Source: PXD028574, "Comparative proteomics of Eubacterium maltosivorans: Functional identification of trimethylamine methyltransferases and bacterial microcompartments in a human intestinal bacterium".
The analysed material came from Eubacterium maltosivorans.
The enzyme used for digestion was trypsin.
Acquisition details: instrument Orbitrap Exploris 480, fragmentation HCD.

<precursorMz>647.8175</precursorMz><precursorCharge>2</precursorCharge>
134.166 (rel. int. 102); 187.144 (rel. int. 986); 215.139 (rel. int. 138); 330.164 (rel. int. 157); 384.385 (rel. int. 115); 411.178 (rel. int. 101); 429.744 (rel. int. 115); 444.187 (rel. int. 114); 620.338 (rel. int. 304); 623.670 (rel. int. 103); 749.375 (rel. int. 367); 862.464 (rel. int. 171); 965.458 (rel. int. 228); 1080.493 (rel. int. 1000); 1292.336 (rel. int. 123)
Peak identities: 620.338 y(6) | 749.375 y(7) | 862.464 y(8) | 965.458 y(9) | 1080.493 y(10) | 215.139 b(2) | 330.164 b(3) | 187.144 a(2)
Proposed peptide: TIDCIESGSTLR, probable
Formula: C52H91N15O21S; Calculated mass: 1293.6235 Da; Share of listed intensity explained: 81%; Cleavages seen: 5 of 11; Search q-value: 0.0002; From protein: 3-phosphoshikimate 1-carboxyvinyltransferase (aroA, A0A4P9CBH4); Taxon: Eubacterium maltosivorans; Precursor neutral mass: 1293.620 Da; Order not fixed by the main ion series: T1-I2, S7-R12